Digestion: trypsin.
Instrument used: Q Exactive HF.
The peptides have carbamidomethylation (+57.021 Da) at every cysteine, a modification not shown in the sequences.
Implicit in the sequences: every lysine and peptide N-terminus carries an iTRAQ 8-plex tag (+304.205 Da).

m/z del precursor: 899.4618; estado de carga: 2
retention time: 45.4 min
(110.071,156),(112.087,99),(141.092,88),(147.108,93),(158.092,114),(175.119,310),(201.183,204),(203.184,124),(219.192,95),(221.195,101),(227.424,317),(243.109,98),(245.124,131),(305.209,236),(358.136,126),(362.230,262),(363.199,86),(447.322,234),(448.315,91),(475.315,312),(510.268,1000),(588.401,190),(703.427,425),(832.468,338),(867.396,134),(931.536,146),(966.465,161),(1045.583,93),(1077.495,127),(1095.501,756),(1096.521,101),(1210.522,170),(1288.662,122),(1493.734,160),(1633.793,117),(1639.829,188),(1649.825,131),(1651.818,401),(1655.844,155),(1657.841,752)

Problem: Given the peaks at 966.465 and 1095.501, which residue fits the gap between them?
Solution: Here the gap is 129.036, a match for glutamate (E) with its residue mass of 129.043.

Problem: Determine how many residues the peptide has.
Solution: 13 residues in total.

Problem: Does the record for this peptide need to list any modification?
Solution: Nope.

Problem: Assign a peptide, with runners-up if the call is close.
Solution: GLIDEVNQDFTSR (confident, 99%)

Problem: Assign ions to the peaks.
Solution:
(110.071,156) [none],(112.087,99) [immonium R-NH3],(141.092,88) [none],(147.108,93) [none],(158.092,114) [y1-NH3],(175.119,310) [y1],(201.183,204) [none],(203.184,124) [none],(219.192,95) [none],(221.195,101) [none],(227.424,317) [none],(243.109,98) [internal NQ],(245.124,131) [y2-NH3],(305.209,236) [tag ion],(358.136,126) [internal NQD],(362.230,262) [b1],(363.199,86) [y3],(447.322,234) [a2],(448.315,91) [none],(475.315,312) [b2],(510.268,1000) [y4],(588.401,190) [b3],(703.427,425) [b4],(832.468,338) [b5],(867.396,134) [y7],(931.536,146) [b6],(966.465,161) [y8],(1045.583,93) [b7],(1077.495,127) [y9-H2O],(1095.501,756) [y9],(1096.521,101) [none],(1210.522,170) [y10],(1288.662,122) [b9],(1493.734,160) [none],(1633.793,117) [none],(1639.829,188) [none],(1649.825,131) [none],(1651.818,401) [none],(1655.844,155) [none],(1657.841,752) [none]

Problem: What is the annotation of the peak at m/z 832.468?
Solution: The ion observed at m/z 832.468 is b5. It represents the first 5 residues (GLIDE), charge 1+.